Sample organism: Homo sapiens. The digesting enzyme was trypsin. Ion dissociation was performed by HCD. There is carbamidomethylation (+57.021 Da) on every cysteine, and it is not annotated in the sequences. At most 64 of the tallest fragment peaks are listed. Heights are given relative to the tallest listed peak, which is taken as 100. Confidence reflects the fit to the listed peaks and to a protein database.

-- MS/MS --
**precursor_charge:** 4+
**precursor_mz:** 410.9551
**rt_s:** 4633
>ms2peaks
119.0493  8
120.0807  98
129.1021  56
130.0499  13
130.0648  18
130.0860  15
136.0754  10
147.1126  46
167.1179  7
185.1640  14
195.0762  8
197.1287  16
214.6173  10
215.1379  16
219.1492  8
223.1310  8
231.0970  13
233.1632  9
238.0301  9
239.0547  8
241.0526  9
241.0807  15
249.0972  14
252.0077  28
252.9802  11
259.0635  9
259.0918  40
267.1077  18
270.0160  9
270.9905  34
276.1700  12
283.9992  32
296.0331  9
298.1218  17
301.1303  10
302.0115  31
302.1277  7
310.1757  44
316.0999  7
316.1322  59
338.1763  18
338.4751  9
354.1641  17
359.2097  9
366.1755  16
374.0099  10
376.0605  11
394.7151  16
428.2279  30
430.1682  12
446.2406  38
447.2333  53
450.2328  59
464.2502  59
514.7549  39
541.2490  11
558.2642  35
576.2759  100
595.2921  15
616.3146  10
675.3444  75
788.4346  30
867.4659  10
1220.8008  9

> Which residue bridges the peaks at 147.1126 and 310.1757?
Difference 163.0631, in line with tyrosine (Y) (residue mass 163.0633).

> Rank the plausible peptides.
KFSTMEELVEHYK
ID confidence: secure, 99%
Could also be: none

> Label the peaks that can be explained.
147.1126: y1 +K
310.1757: y2 +Y
447.2333: y3 +H
576.2759: y4 +E
675.3444: y5 +V
338.1763: y5 2+
788.4346: y6 +L
394.7151: y6 2+
276.1700: b2 +KF
464.2502: b4 +ST
595.2921: b5 +M
129.1021: y1-H2O
130.0860: y1-NH3
558.2642: y4-H2O
450.2328: y7-H2O 2+
514.7549: y8-H2O 2+
446.2406: b4-H2O
231.0970: internal EE-CO
241.0807: internal EE-H2O
249.0972: internal EH-H2O
259.0918: internal EE
267.1077: internal EH
301.1303: internal HY
366.1755: internal VEH
430.1682: internal EHY
120.0807: F immonium
136.0754: Y immonium

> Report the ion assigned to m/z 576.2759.
Peak at m/z 576.2759, assigned y4: the last 4 residues (EHYK), charge 1+.

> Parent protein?
SH2/SH3 adapter protein NCK1 (NCK1, P16333), residues 345 to 357.

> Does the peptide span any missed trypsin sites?
Yes, 1: after K1.